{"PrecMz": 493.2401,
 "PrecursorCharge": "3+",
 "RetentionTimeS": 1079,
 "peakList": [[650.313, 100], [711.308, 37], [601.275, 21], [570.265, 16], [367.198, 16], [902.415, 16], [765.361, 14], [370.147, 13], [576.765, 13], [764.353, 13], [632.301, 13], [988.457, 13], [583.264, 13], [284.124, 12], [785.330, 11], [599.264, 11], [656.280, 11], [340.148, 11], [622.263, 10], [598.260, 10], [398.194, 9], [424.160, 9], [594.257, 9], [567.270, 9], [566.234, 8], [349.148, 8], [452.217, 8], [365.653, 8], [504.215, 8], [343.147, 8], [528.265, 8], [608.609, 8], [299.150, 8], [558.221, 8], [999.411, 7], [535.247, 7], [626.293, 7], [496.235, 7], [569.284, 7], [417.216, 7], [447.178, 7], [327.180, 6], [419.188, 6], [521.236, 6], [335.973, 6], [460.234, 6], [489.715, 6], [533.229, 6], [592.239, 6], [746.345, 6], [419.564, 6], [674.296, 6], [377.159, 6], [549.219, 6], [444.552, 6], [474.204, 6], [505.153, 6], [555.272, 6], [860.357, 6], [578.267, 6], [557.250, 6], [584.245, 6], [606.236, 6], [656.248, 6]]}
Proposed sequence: VQVYSHNPGEYGK (fairly confident, 90%)
Molecular formula: C66H96N18O21
Matched intensity: 28%
Bond coverage: 5 of 12
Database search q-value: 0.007
From protein: Beta-2-microglobulin (LOC116042080, A0A8C9ZE69)
Location: 26-38
Peak labels: 367.198 = y3+ +YGK | 496.235 = y4+ +E | 650.313 = y6+ +PG | 764.353 = y7+ +N | 988.457 = y9+ +SH | 535.247 = y5-H2O+ | 632.301 = y6-H2O+ | 746.345 = y7-H2O+ | 284.124 = internal PGE

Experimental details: Proteins were subjected to digestion with trypsin. Spectra were acquired on timsTOF Pro.